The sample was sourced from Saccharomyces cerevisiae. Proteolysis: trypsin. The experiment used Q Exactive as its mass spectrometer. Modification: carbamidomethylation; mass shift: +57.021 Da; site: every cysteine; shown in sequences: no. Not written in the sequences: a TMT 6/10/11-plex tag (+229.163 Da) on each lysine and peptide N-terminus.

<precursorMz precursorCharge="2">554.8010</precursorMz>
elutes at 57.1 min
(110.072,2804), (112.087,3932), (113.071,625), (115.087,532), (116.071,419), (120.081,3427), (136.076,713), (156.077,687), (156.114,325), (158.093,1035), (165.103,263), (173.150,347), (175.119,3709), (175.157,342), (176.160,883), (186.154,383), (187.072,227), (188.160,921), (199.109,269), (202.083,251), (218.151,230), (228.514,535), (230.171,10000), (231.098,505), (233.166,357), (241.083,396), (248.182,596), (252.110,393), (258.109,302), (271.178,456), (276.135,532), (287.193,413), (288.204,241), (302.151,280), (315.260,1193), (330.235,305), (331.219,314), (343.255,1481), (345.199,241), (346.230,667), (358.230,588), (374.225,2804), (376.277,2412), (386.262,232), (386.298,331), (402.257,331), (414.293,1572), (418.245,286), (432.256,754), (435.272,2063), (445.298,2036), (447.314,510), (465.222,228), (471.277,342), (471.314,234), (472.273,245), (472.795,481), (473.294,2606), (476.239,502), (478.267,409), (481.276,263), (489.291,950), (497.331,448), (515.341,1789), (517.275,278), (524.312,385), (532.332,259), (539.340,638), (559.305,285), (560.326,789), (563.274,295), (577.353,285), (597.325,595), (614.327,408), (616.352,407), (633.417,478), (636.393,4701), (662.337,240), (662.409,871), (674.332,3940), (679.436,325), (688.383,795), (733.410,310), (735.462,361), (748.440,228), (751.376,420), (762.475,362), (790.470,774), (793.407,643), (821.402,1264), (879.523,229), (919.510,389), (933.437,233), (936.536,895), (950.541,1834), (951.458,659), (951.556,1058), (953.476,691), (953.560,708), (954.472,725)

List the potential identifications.
QNSDFLR
Conf.: high
Also possible: none

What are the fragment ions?
175.12: y1 | 288.20: y2 | 435.27: y3 | 751.38: y6 | 358.23: b1 | 472.27: b2 | 559.31: b3 | 674.33: b4 | 821.40: b5 | 158.09: y1-NH3 | 271.18: y2-NH3 | 418.25: y3-NH3 | 330.24: a1 | 793.41: a5 | 112.09: immonium R-NH3 | 120.08: immonium F | 230.17: intact tag

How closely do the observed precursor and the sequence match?
By calculation the m/z is 554.8011, which means an error of -0.1 ppm.

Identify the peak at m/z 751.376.
You are looking at y6 at m/z 751.376, which corresponds to the last 6 residues (NSDFLR), charge 1+.